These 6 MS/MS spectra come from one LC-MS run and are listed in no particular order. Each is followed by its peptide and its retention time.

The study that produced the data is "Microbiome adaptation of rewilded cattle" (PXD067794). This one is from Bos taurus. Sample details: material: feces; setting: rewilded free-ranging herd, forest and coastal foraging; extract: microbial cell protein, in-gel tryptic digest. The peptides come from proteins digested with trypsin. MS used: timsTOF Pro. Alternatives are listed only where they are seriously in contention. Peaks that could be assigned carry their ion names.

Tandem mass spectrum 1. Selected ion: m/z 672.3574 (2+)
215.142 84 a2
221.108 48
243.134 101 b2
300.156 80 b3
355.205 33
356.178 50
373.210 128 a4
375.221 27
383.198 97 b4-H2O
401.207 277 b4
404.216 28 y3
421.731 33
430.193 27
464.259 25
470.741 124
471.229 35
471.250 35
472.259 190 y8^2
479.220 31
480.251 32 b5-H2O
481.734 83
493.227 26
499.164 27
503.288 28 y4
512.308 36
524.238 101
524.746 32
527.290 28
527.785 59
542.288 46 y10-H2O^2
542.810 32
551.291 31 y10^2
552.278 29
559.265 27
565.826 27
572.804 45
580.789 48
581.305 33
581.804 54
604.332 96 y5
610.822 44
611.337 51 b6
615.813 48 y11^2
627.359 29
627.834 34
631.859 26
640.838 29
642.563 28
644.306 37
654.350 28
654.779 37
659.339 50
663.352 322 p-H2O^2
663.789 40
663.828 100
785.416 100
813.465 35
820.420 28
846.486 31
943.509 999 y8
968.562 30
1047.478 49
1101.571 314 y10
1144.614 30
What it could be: {"IEGTPLETVQEK": "99%"}
Recorded at 29.8 min

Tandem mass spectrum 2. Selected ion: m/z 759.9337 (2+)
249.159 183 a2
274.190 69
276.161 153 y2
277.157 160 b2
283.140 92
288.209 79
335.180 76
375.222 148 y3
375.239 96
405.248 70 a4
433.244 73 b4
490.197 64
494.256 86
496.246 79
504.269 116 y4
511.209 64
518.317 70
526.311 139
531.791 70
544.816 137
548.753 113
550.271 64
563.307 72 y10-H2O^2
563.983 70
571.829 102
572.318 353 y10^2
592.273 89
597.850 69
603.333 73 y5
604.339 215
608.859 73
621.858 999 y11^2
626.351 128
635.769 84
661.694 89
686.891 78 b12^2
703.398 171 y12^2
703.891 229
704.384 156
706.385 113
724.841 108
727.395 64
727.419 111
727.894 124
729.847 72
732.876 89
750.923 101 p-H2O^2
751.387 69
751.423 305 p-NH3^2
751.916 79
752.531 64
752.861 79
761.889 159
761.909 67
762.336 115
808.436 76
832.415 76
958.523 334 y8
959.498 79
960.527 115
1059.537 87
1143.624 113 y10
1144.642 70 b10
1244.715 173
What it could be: {"LYVGKNQLVEVEK": "99%"}
Recorded at 31.1 min

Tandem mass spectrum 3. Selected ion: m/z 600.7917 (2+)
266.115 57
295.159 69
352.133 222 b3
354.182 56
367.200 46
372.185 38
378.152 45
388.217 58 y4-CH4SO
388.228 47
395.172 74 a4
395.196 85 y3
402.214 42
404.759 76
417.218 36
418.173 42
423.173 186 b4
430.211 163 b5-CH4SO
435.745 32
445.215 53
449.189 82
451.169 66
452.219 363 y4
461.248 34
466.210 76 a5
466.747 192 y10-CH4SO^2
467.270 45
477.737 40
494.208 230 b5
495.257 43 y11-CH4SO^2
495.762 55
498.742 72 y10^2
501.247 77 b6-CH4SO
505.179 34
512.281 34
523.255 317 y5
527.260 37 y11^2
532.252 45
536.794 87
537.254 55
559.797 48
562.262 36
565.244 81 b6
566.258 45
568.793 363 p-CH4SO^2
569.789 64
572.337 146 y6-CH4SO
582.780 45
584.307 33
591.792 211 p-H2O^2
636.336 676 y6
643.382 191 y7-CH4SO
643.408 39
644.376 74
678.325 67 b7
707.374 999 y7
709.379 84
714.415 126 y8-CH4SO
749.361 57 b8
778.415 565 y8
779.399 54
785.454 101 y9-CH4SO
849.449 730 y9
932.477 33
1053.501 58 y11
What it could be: {"FGM(ox)AAALAGTM(ox)K": "99%"}
Recorded at 22.0 min

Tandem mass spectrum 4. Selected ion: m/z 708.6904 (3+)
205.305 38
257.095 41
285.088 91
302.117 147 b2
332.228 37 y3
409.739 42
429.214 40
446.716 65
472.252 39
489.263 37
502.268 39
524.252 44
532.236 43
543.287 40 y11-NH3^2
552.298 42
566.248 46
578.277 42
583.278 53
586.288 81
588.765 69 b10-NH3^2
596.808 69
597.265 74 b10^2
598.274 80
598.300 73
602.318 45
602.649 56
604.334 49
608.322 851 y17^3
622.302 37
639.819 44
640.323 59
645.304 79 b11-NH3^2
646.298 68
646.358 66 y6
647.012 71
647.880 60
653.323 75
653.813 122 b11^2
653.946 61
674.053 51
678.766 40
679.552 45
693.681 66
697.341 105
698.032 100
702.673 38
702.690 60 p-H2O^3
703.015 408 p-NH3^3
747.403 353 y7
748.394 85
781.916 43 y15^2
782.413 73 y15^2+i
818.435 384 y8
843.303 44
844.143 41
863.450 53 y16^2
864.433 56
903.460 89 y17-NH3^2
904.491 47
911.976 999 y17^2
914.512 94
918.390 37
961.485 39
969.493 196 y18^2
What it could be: {"WDPYKQGFGNIATNAEGKK": "99%"}
Recorded at 36.8 min

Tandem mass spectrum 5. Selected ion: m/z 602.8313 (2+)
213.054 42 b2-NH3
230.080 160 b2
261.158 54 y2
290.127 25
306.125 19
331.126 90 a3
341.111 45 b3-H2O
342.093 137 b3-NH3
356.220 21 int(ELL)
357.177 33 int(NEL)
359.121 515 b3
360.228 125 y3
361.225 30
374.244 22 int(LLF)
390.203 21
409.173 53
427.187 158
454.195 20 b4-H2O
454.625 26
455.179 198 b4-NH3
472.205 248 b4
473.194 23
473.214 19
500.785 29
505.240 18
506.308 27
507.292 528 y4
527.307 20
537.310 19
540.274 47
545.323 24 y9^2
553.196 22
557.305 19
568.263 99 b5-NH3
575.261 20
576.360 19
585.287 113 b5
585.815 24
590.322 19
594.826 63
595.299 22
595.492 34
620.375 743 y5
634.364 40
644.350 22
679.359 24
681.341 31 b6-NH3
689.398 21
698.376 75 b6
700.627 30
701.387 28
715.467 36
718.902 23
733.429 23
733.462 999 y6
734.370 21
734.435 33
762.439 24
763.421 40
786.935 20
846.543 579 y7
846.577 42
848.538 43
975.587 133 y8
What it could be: {"DNELLLFVNK": "99%"}
Recorded at 61.9 min

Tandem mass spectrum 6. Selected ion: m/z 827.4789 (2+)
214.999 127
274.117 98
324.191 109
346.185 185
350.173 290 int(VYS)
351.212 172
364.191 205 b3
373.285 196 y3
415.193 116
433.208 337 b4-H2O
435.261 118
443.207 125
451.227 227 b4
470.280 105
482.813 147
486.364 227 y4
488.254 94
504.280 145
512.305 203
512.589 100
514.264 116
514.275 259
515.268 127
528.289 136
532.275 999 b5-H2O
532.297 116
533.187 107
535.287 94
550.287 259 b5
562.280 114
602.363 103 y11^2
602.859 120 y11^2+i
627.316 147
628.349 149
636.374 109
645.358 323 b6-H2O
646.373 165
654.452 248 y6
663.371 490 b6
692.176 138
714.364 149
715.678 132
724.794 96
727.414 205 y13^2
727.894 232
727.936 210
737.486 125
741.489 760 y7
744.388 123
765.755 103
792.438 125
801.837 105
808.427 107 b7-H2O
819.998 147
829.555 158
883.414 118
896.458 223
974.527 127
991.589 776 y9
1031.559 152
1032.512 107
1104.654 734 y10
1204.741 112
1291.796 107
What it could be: {"TVYSVLYSSPAILLK": "99%"}
Recorded at 72.2 min